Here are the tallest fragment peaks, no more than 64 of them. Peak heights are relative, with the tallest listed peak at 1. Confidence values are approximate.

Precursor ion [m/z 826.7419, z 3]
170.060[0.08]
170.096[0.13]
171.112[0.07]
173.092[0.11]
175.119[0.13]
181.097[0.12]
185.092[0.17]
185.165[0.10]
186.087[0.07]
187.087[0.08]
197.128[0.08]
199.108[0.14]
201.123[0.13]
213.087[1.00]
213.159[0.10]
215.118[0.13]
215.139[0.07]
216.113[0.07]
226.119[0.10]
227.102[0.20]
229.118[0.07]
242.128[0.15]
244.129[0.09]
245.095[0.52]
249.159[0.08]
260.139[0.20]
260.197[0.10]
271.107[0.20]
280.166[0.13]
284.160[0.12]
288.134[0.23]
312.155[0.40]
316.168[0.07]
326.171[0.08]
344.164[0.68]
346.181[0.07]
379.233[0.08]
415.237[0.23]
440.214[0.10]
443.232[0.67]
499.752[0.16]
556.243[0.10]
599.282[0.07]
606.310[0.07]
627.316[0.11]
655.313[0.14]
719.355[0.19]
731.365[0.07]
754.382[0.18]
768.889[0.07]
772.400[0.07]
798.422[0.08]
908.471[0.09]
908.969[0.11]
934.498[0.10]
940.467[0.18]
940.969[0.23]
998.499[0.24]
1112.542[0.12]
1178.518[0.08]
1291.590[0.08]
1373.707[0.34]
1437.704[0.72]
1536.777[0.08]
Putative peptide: WTPDVPM[+15.9949]VVPEVNPEHM[+15.9949]EVIK [90%]
Mods: oxidation on M7 and oxidation on M17; Explained intensity: 51%; Bond coverage: 9 of 20; Source protein: Aspartate-semialdehyde dehydrogenase (asd, C7GFF4); Position in protein: 119-139; Observed mass: 2477.204 Da
Annotated peaks: 260.14 a2; 260.20 y2; 288.13 b2; 312.16 int(PDV); 326.17 int(VPE); 344.16 int(VPM[+15.9949]); 346.18 int(M[+15.9949]VV); 440.21 int(PEVN); 443.23 int(VPM[+15.9949]V); 499.75 y8++; 556.24 int(PDVPM[+15.9949]); 599.28 b5; 606.31 y10++; 655.31 int(PDVPM[+15.9949]V); 719.36 y12++; 768.89 y13++; 772.40 y6; 908.47 y16-CH4SO++; 908.97 y16-CH4SO++ M+1; 934.50 y8-CH4SO; 940.47 y16++; 940.97 y16++ M+1; 998.50 y8; 1112.54 y9; 1373.71 y12-CH4SO; 1437.70 y12; 1536.78 y13

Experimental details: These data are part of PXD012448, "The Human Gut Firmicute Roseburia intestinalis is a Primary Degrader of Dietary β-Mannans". Organism of origin: Roseburia intestinalis L1-82. Protease: trypsin. Fragmentation was carried out by HCD, with Q Exactive as the instrument.